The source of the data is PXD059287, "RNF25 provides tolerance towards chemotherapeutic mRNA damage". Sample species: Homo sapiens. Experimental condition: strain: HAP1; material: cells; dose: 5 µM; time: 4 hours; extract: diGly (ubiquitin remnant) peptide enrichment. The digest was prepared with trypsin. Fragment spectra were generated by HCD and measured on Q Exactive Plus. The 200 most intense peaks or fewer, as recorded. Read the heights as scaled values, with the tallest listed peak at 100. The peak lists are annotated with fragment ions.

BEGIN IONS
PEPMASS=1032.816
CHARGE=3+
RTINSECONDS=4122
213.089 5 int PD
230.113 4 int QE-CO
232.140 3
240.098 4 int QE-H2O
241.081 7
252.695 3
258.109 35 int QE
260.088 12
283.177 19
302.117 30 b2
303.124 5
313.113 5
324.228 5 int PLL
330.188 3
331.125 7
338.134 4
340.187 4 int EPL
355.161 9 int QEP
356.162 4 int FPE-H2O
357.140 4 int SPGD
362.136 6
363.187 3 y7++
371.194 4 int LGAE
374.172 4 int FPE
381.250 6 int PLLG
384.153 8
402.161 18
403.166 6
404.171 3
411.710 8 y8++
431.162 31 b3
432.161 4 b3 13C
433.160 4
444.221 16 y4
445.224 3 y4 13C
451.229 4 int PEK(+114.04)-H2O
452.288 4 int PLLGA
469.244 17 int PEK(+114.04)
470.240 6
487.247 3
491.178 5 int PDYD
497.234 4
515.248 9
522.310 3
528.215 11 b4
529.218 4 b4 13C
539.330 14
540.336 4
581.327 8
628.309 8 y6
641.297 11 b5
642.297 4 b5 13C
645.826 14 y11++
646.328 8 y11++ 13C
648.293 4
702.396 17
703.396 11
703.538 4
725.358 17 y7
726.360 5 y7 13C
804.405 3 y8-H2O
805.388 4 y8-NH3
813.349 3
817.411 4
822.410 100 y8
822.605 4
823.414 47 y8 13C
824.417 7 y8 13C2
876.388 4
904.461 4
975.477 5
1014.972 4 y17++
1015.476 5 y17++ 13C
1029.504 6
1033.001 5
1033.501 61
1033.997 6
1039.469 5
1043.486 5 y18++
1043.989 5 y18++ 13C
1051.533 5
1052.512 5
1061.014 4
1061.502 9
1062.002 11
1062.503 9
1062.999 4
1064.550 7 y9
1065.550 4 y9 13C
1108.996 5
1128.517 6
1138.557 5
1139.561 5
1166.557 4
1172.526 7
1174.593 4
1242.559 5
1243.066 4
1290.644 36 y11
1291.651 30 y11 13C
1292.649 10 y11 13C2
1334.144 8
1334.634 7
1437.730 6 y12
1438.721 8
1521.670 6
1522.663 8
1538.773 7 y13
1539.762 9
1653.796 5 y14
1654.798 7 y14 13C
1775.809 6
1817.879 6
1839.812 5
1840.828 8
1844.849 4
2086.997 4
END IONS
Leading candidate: (+42.01)-MQEPLLGAEGPDYDTFPEK(+114.04)PPPSPGDR (0.99)
PTMs: acetylation on the N-terminus and a diglycine remnant of ubiquitin on K19; Formula: C136H202N34O47S; Share of listed intensity explained: 55%; Bond coverage: 15 of 26; From protein: Solute carrier family 2, facilitated glucose transporter member 6 (SLC2A6, Q9UGQ3); Residues: 1-27; Protein's organism: Homo sapiens; Observed mass: 3095.426 Da; Order not shown by the fragments: M1-Q2, L6-E9, P11-Y13, P17-E18, P22-S23, P24-R27